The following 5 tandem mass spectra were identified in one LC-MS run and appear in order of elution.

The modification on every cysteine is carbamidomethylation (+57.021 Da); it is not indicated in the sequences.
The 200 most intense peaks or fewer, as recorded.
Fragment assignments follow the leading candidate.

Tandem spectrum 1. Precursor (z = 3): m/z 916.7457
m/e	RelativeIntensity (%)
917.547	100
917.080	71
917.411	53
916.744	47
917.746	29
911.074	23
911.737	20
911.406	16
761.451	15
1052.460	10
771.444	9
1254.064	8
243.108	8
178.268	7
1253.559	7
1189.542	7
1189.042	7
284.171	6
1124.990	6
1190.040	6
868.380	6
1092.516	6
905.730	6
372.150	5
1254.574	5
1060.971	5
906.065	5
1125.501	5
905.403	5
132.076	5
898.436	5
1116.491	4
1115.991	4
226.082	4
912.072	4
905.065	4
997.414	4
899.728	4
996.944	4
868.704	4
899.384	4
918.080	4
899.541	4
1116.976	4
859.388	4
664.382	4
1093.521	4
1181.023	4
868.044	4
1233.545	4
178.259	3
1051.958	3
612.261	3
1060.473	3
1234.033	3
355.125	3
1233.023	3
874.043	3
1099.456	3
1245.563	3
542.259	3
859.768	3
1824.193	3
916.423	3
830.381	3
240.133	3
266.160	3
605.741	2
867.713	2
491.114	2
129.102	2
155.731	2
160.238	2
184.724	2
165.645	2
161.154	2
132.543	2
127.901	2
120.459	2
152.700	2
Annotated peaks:
y2 284.171
y4 542.259
y7 898.436
y9 1092.516
y17 2+ 1060.473
y18 2+ 1124.990
y19 2+ 1189.042
y20 2+ 1253.559
b2 243.108
b3 372.150
b20 2+ 1233.023
y1-H2O 129.102
y2-H2O 266.160
y17-NH3 2+ 1051.958
y18-H2O 2+ 1115.991
b2-NH3 226.082
b3-NH3 355.125
b5-NH3 612.261
b8-H2O 997.414
parent-NH3 3+ 911.074
parent 3+ 916.744
parent-NH3 3+ isotope 911.406
parent-NH3 3+ 2nd isotope 911.737
parent-NH3 3+ 3rd isotope 912.072
parent 3+ isotope 917.080
parent 3+ 2nd isotope 917.411
parent 3+ 3rd isotope 917.746
y17 2+ isotope 1060.971
y9 isotope 1093.521
y18-H2O 2+ isotope 1116.491
y18 2+ isotope 1125.501
y19 2+ isotope 1189.542
y19 2+ 2nd isotope 1190.040
y20 2+ isotope 1254.064
y20 2+ 2nd isotope 1254.574
Peptide: NQEKEQEEQQQQEGHNNKEEHK
Posterior probability: 0.90
Formula: C109H170N38O46 | Backbone bonds with an ion: 8 of 21 | Source protein: RNA polymerase II degradation factor 1 (DEF1, P35732)

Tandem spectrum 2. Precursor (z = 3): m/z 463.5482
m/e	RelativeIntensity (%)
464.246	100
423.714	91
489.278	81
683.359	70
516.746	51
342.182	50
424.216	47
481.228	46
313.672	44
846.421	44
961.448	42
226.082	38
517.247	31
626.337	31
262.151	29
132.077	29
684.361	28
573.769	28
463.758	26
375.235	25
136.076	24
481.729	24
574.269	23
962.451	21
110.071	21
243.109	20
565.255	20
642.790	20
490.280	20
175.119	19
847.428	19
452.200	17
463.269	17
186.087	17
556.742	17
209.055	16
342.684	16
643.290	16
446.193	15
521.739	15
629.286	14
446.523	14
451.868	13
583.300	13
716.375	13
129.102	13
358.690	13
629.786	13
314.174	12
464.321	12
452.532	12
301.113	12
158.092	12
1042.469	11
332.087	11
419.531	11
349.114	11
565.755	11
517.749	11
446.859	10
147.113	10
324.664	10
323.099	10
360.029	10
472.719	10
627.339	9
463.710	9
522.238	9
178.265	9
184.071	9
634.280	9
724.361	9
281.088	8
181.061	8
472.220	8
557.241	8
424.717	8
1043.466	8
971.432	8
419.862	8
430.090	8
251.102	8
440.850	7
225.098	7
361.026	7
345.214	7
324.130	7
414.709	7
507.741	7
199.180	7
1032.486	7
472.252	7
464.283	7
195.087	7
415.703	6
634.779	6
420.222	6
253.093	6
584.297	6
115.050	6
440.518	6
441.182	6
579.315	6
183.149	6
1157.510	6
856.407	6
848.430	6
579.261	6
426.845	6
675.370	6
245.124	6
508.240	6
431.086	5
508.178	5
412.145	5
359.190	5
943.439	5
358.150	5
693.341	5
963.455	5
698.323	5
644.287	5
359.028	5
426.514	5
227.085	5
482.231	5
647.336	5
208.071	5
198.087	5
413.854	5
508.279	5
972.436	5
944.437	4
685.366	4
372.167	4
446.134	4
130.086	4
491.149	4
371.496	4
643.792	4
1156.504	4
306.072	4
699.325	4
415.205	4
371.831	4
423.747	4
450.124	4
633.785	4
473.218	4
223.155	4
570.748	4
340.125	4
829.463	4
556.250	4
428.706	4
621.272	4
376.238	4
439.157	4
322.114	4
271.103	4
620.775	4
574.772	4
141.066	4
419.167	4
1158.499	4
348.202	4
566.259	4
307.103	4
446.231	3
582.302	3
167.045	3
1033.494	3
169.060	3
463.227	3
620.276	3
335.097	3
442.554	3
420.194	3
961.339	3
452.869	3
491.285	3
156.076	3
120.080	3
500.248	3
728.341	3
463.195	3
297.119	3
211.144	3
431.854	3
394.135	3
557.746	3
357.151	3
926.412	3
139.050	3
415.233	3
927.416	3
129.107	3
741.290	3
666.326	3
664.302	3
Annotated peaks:
y1 175.119
y2 262.151
y3 375.235
y4 489.278
y5 626.337
y5 2+ 313.672
y6 683.359
y6 2+ 342.182
y7 846.421
y7 2+ 423.714
y8 961.448
y8 2+ 481.228
y9 1032.486
y9 2+ 516.746
y10 2+ 573.769
b2 243.109
b3 357.151
y1-NH3 158.092
y2-NH3 245.124
y4-NH3 472.252
y6-NH3 666.326
y7-H2O 2+ 414.709
y7-NH3 2+ 415.205
y8-H2O 943.439
y8-H2O 2+ 472.220
y8-NH3 2+ 472.719
y9-H2O 2+ 507.741
y10-NH3 2+ 565.255
y11-NH3 2+ 629.286
b2-H2O 225.098
b2-NH3 226.082
b3-NH3 340.125
internal NA 186.087
internal GH 195.087
internal NAD 301.113
internal YGH 358.150
imm(H) 110.071
imm(Y) 136.076
b2-NH3 isotope 227.085
y5 2+ isotope 314.174
y6 2+ isotope 342.684
y3 isotope 376.238
y7 2+ isotope 424.216
y7 2+ 2nd isotope 424.717
y8-NH3 2+ isotope 473.218
y8 2+ isotope 481.729
y8 2+ 2nd isotope 482.231
y4 isotope 490.280
y4 2nd isotope 491.285
y9-H2O 2+ isotope 508.240
y9 2+ isotope 517.247
y9 2+ 2nd isotope 517.749
y10-NH3 2+ isotope 565.755
y10-NH3 2+ 2nd isotope 566.259
y10 2+ isotope 574.269
y10 2+ 2nd isotope 574.772
y5 isotope 627.339
y11-NH3 2+ isotope 629.786
y6 isotope 684.361
y6 2nd isotope 685.366
y7 isotope 847.428
y7 2nd isotope 848.430
y8-H2O isotope 944.437
y8 isotope 962.451
y8 2nd isotope 963.455
y9 isotope 1033.494
Peptide: NQNADYGHNISR
Posterior probability: 0.99
Formula: C56H85N21O21 | Backbone bonds with an ion: 10 of 11 | Source protein: Adenylate cyclase (CYR1, P08678)

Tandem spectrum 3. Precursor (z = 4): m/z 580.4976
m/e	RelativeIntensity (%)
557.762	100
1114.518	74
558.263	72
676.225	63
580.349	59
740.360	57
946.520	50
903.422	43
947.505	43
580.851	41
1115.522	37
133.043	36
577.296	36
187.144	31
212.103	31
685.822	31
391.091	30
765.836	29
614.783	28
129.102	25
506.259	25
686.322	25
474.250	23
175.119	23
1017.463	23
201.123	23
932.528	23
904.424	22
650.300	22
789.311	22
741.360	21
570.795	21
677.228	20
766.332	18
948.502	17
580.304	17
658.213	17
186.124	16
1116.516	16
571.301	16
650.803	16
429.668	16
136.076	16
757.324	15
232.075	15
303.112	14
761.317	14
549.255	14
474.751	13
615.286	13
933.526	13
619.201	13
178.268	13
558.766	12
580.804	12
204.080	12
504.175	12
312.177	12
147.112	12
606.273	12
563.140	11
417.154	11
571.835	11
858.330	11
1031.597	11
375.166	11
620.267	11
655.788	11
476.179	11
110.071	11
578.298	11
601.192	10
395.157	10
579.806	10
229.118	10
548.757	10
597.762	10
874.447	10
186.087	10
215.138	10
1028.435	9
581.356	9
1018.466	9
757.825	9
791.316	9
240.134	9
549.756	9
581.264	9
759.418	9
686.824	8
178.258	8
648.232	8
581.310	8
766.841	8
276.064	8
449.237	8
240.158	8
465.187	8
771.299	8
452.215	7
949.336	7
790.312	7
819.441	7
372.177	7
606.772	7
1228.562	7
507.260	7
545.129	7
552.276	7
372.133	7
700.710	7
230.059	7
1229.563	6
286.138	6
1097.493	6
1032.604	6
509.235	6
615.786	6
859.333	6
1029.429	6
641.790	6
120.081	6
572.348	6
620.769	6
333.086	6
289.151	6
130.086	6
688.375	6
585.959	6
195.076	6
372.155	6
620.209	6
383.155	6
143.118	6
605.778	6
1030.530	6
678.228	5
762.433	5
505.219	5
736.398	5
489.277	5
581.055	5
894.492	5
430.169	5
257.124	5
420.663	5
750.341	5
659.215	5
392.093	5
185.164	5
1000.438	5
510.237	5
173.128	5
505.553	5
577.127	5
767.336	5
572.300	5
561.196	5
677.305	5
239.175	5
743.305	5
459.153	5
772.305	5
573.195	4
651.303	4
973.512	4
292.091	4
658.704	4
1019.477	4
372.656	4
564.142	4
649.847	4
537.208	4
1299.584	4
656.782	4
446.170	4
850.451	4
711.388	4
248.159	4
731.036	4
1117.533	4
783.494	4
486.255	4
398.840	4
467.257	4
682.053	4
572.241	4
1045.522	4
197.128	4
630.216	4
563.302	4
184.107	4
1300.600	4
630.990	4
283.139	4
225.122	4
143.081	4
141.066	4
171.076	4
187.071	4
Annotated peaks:
y1 175.119
y2 312.177
y3 449.237
y3 2+ 225.122
y4 506.259
y5 577.296
y5 2+ 289.151
y6 740.360
y7 903.422
y7 2+ 452.215
y8 1017.463
y8 2+ 509.235
y9 1114.518
y9 2+ 557.762
y9 3+ 372.177
y10 1228.562
y10 2+ 614.783
y11 1299.584
y11 2+ 650.300
y12 2+ 685.822
y13 2+ 765.836
b2 276.064
b3 391.091
b4 504.175
b5 619.201
b6 676.225
b7 789.311
b8 949.336
y8-NH3 1000.438
y9-NH3 1097.493
y9-NH3 2+ 549.255
y10-NH3 2+ 606.273
y11-NH3 2+ 641.790
y12-NH3 2+ 677.305
y13-NH3 2+ 757.324
b5-H2O 601.192
b6-H2O 658.213
b7-H2O 771.299
a1 133.043
a4 476.179
a6 648.232
a7 761.317
internal AA 143.081
internal NP-CO 184.107
internal AN 186.087
internal DI-CO 201.123
internal CA-CO 204.080
internal NP 212.103
internal DI 229.118
internal CA 232.075
internal AAN 257.124
internal ANP 283.139
internal IDG 286.138
internal CAA 303.112
internal PNY 375.166
internal CAAN 417.154
internal DGLC 446.170
imm(H) 110.071
imm(Y) 136.076
b3 isotope 392.093
y4 isotope 507.260
y9-NH3 2+ isotope 549.756
y9 2+ isotope 558.263
y9 2+ 2nd isotope 558.766
y5 isotope 578.298
y10-NH3 2+ isotope 606.772
y10 2+ isotope 615.286
y10 2+ 2nd isotope 615.786
b5 isotope 620.209
y11 2+ isotope 650.803
y11 2+ 2nd isotope 651.303
b6-H2O isotope 659.215
b6 isotope 677.228
b6 2nd isotope 678.228
y12 2+ isotope 686.322
y12 2+ 2nd isotope 686.824
y6 isotope 741.360
y13-NH3 2+ isotope 757.825
y13 2+ isotope 766.332
b7-H2O isotope 772.305
b7 isotope 790.312
y7 isotope 904.424
y8 isotope 1018.466
y8 2nd isotope 1019.477
y9 isotope 1115.522
y9 2nd isotope 1116.516
y10 isotope 1229.563
Peptide: CDDIDGLCAANPNYYAGHHR
Posterior probability: 0.99
Formula: C96H139N31O33S2 | Backbone bonds with an ion: 18 of 19 | Source protein: Protein ZPS1 (ZPS1, Q12512)

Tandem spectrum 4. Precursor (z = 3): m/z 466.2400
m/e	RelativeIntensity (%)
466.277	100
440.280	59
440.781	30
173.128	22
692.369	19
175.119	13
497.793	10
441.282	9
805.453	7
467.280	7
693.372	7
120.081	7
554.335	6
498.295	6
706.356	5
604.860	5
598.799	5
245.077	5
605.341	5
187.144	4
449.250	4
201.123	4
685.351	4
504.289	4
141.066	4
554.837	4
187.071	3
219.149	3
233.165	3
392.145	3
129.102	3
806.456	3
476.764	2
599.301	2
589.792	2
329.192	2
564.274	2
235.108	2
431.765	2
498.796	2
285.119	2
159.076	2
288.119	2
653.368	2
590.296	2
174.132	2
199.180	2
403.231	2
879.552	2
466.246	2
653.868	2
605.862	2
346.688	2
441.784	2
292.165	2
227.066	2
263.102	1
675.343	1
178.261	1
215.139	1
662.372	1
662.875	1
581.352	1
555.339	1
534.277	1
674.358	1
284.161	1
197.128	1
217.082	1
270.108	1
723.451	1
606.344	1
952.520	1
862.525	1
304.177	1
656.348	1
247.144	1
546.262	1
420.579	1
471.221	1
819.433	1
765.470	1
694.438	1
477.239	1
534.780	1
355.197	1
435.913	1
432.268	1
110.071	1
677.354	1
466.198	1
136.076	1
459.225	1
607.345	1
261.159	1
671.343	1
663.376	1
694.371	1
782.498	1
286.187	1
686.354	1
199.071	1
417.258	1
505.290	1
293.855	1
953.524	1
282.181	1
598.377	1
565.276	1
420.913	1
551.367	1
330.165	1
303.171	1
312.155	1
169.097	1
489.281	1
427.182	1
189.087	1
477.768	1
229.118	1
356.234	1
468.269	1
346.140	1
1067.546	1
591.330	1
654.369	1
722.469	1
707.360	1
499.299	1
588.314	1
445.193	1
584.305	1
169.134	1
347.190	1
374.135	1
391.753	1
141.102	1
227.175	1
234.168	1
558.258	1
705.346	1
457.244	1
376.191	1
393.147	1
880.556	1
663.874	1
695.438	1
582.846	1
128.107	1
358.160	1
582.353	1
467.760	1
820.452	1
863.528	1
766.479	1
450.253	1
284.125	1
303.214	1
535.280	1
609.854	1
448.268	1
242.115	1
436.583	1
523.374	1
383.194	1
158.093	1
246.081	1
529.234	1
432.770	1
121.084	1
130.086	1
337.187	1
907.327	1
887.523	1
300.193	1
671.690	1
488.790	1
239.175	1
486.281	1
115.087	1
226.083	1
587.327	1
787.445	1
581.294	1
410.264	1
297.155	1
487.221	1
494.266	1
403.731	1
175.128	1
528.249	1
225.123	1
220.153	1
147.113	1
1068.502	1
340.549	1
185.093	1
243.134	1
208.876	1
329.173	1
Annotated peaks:
y1 147.113
y2 303.214
y3 417.258
y4 504.289
y5 605.341
y5 2+ 303.171
y6 692.369
y6 2+ 346.688
y7 805.453
y7 2+ 403.231
y8 952.520
y8 2+ 476.764
y9 1067.546
y9 2+ 534.277
y10 2+ 598.799
b2 201.123
b3 330.165
b4 445.193
b6 705.346
y1-H2O 129.102
y1-NH3 130.086
y2-NH3 286.187
y4-H2O 486.281
y5-H2O 587.327
y5-NH3 588.314
y6-H2O 674.358
y6-NH3 675.343
y7-H2O 787.445
y10-H2O 2+ 589.792
b3-H2O 312.155
b4-H2O 427.182
a2 173.128
a6 677.354
internal LED 358.160
internal EDF-H2O 374.135
internal EDF 392.145
imm(F) 120.081
imm(F) isotope 121.084
a2 isotope 174.132
y6 2+ isotope 347.190
internal EDF isotope 393.147
y7 2+ isotope 403.731
y4 isotope 505.290
y9 2+ isotope 534.780
y9 2+ 2nd isotope 535.280
y10-H2O 2+ isotope 590.296
y10 2+ isotope 599.301
y5 isotope 606.344
y5 2nd isotope 607.345
y6 isotope 693.372
y6 2nd isotope 694.371
y7 isotope 806.456
y8 isotope 953.524
Peptide: SLEDFLSTSNRK
Posterior probability: 0.99
Formula: C59H97N17O22 | Backbone bonds with an ion: 10 of 11 | Source protein: Regulatory protein ADR1 (ADR1, P07248)
Looks chimeric with: ADTLDPALLRPGR (3+, m/z 465.60): y1 175.119, b2 187.071, b3 288.119, y3 329.192, y5 598.377, y7 782.498, y8 879.552

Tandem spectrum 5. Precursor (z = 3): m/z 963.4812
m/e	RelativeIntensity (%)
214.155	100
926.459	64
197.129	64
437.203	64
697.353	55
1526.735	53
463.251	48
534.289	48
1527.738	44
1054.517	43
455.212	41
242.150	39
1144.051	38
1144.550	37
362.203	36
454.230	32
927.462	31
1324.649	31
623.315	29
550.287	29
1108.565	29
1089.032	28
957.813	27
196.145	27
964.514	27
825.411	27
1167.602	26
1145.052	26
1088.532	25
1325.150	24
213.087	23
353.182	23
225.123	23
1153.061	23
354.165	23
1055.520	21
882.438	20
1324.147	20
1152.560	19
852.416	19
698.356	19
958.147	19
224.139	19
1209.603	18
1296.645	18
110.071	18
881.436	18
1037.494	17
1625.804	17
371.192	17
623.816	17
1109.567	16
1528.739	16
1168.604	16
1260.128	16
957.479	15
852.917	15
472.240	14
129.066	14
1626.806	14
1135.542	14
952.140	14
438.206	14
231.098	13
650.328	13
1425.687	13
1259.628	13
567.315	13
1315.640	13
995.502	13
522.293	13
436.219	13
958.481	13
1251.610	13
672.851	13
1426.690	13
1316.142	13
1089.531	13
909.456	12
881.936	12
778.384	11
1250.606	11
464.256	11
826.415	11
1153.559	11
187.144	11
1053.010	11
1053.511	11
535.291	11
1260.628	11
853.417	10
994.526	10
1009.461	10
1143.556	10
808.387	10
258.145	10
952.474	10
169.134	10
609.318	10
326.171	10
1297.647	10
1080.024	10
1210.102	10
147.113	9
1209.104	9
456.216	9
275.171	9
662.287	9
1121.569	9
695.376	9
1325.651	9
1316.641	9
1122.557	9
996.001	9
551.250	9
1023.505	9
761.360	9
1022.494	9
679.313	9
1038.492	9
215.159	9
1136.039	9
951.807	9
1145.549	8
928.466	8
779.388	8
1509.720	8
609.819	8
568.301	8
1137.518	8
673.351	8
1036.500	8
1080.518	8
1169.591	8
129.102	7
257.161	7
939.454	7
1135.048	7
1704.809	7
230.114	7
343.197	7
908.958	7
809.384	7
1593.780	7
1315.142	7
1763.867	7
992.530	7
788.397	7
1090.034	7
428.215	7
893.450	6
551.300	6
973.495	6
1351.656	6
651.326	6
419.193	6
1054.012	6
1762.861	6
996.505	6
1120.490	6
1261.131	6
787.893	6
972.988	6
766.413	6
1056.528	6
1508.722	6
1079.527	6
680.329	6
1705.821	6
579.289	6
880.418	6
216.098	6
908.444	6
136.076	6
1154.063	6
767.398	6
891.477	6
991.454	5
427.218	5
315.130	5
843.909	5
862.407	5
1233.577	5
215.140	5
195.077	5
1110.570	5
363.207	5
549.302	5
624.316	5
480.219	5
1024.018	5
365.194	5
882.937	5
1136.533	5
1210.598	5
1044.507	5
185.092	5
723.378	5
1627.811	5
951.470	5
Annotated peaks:
y1 147.113
y2 275.171
y3 362.203
y4 463.251
y5 534.289
y6 697.353
y7 825.411
y8 926.459
y9 1054.517
y10 1167.602
y11 1296.645
y12 1425.687
y13 1526.735
y14 1625.804
y15 1762.861
y17 2+ 995.502
y18 2+ 1053.010
y19 2+ 1088.532
y20 2+ 1152.560
y21 2+ 1209.104
y22 2+ 1259.628
y23 2+ 1324.147
b2 242.150
b3 371.192
b4 472.240
y1-H2O 129.102
y2-H2O 257.161
y2-NH3 258.145
y6-NH3 680.329
y7-NH3 808.387
y8-H2O 908.444
y9-H2O 1036.500
y9-NH3 1037.494
y13-H2O 1508.722
y13-NH3 1509.720
y18-NH3 2+ 1044.507
y19-H2O 2+ 1079.527
y19-NH3 2+ 1080.024
y20-H2O 2+ 1143.556
y20-NH3 2+ 1144.051
y23-H2O 2+ 1315.142
y23-NH3 2+ 1315.640
b2-H2O 224.139
b2-NH3 225.123
b3-H2O 353.182
b3-NH3 354.165
b4-H2O 454.230
b4-NH3 455.212
b5-H2O 567.315
b5-NH3 568.301
b6-H2O 695.376
b7-H2O 766.413
b7-NH3 767.398
b8-H2O 881.436
b9-H2O 994.526
b10-H2O 1108.565
b11-H2O 2+ 623.315
b12-H2O 2+ 672.851
b13-H2O 2+ 723.378
b14-H2O 2+ 787.893
b15-NH3 1704.809
b15-H2O 2+ 852.416
b16-H2O 2+ 908.958
b16-NH3 2+ 909.456
b17-H2O 2+ 972.988
b18-H2O 2+ 1023.505
a2 214.155
a3 343.197
parent-H2O 3+ 957.479
internal TI-CO 187.144
internal TI-H2O 197.129
internal ET-H2O 213.087
internal TI 215.140
internal SQ 216.098
internal QT 230.114
internal ET 231.098
internal QAD 315.130
internal LNH 365.194
internal IQAD 428.215
internal DLNH 480.219
imm(H) 110.071
imm(Y) 136.076
a2 isotope 215.159
y3 isotope 363.207
b4-NH3 isotope 456.216
y4 isotope 464.256
y5 isotope 535.291
b11-H2O 2+ isotope 623.816
b11-H2O 2+ 2nd isotope 624.316
b12-H2O 2+ isotope 673.351
y6 isotope 698.356
b14-H2O 2+ isotope 788.397
y7-NH3 isotope 809.384
y7 isotope 826.415
b15-H2O 2+ isotope 852.917
b15-H2O 2+ 2nd isotope 853.417
b8-H2O isotope 882.438
y8 isotope 927.462
y8 2nd isotope 928.466
parent-H2O 3+ isotope 957.813
parent-H2O 3+ 2nd isotope 958.147
parent-H2O 3+ 3rd isotope 958.481
b17-H2O 2+ isotope 973.495
y17 2+ isotope 996.001
y17 2+ 2nd isotope 996.505
y9-NH3 isotope 1038.492
y18 2+ isotope 1053.511
y18 2+ 2nd isotope 1054.012
y9 isotope 1055.520
y9 2nd isotope 1056.528
y19-NH3 2+ isotope 1080.518
y19 2+ isotope 1089.032
y19 2+ 2nd isotope 1089.531
y19 2+ 3rd isotope 1090.034
b10-H2O isotope 1109.567
b10-H2O 2nd isotope 1110.570
y20-NH3 2+ isotope 1144.550
y20-NH3 2+ 2nd isotope 1145.052
y20-NH3 2+ 3rd isotope 1145.549
y20 2+ isotope 1153.061
y20 2+ 2nd isotope 1153.559
y20 2+ 3rd isotope 1154.063
y10 isotope 1168.604
y21 2+ isotope 1209.603
y21 2+ 2nd isotope 1210.102
y21 2+ 3rd isotope 1210.598
y22 2+ isotope 1260.128
y22 2+ 2nd isotope 1260.628
y22 2+ 3rd isotope 1261.131
y11 isotope 1297.647
y23-NH3 2+ isotope 1316.142
y23-NH3 2+ 2nd isotope 1316.641
y23 2+ isotope 1324.649
y23 2+ 2nd isotope 1325.150
y23 2+ 3rd isotope 1325.651
y12 isotope 1426.690
y13 isotope 1527.738
y13 2nd isotope 1528.739
y14 isotope 1626.806
y14 2nd isotope 1627.811
b15-NH3 isotope 1705.821
y15 isotope 1763.867
Peptide: QIETIQADLNHVTEELQTQYATSQK
Posterior probability: 0.99
Formula: C123H198N34O46 | Backbone bonds with an ion: 22 of 24 | Source protein: Structural maintenance of chromosomes protein 2 (SMC2, P38989)

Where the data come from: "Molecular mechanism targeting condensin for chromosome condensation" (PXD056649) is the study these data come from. The sample material stems from Saccharomyces cerevisiae. Crosslinking mass spectrometry of recombinant budding yeast proteins to map how the shugoshin Sgo1 binds the condensin subunit Ycg1. Full-length Sgo1 with the condensin holo-complex, and an Sgo1 fragment (350-590) with a Ycg1-Brn1 subcomplex, were crosslinked with BS3 or EDC and the crosslinked bands were digested and analysed. Conditions of this sample: material: recombinant full-length Sgo1 with condensin holo-complex; treatment: BS3 crosslinking; extract: gel band, GluC then trypsin digest. Digestion enzyme: trypsin. The measurements were made on Orbitrap Fusion Lumos.